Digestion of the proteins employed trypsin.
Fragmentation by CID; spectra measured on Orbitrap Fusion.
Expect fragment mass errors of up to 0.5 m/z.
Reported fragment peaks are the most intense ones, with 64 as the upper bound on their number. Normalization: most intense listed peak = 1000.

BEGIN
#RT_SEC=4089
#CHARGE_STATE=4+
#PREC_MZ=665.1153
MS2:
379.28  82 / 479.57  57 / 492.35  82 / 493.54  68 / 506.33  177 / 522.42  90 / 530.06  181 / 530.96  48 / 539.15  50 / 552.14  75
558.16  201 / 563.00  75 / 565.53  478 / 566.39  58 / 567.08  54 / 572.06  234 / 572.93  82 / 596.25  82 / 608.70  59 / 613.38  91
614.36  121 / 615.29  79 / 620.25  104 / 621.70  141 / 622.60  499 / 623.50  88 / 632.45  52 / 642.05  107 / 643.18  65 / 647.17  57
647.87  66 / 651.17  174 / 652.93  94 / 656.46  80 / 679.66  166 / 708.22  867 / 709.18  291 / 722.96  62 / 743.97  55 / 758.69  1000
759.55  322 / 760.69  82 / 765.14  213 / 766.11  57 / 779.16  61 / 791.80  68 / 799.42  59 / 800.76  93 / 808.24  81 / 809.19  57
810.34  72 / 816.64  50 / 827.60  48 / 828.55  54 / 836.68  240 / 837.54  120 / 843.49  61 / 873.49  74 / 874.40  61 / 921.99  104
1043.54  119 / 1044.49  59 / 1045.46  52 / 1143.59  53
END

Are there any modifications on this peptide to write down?
No, there is none to report.

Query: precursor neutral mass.
Neutral mass = 4 × (m/z − 1.00728) = 2656.432 Da.

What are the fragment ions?
- 379.28: y3 +FGR
- 492.35: y4 +L
- 620.25: y5 +Q
- 816.64: y7 +PV
- 530.06: y9++ +NK
- 565.53: y10++ +A
- 679.66: y12++ +DL
- 758.69: y14++ +TG
- 506.33: y14+++
- 808.24: y15++ +V
- 836.68: y16++ +G
- 558.16: y16+++
- 873.49: b8
- 1043.54: b10 +LG
- 522.42: b10++
- 572.06: b11++ +V
- 622.60: b12++ +T
- 651.17: b13++ +G
- 765.14: b15++ +DL
- 800.76: b16++ +A
- 613.38: b12-H2O++
- 642.05: b13-H2O++
- 708.22: y13++ or b14++
- 1044.49: b10 iso1

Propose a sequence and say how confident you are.
ADVKTWGDLGVTGDLANKPVQLFGR - 99%